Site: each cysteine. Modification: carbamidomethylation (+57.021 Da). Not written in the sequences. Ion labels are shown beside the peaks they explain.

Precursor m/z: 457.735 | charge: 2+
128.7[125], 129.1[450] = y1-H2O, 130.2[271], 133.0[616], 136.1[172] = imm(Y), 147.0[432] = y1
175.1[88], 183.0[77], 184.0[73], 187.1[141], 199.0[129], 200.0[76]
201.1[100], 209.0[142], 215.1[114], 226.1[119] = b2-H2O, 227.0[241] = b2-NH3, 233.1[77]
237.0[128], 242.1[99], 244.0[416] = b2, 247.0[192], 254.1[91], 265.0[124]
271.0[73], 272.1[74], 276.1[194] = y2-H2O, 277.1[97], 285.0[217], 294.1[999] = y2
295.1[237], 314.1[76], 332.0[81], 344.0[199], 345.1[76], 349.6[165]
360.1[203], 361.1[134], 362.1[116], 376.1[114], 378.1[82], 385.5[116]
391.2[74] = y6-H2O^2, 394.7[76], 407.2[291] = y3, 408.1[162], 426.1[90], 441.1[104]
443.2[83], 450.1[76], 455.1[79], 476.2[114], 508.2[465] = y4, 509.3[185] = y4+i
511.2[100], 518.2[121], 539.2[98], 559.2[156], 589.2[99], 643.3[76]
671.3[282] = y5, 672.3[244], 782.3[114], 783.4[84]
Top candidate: DQYTIFK
Reliability: almost certain
Modifications: none
Chemical formula: C43H63N9O13
Theoretical neutral mass: 913.4545 Da
Share of listed intensity explained: 40%
Bond coverage: 5 of 6
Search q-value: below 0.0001
Organism: Trichodesmium erythraeum
Residues the ladder does not order: D1-Q2

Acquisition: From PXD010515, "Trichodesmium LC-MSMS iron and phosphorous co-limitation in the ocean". The material is from Trichodesmium erythraeum IMS101. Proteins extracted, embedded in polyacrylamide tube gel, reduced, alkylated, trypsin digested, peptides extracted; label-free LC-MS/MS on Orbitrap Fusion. Conditions of this sample: strain: IMS101. The proteins had been digested by trypsin. Which instrument? Orbitrap Fusion. Fragment tolerance: 0.5 m/z.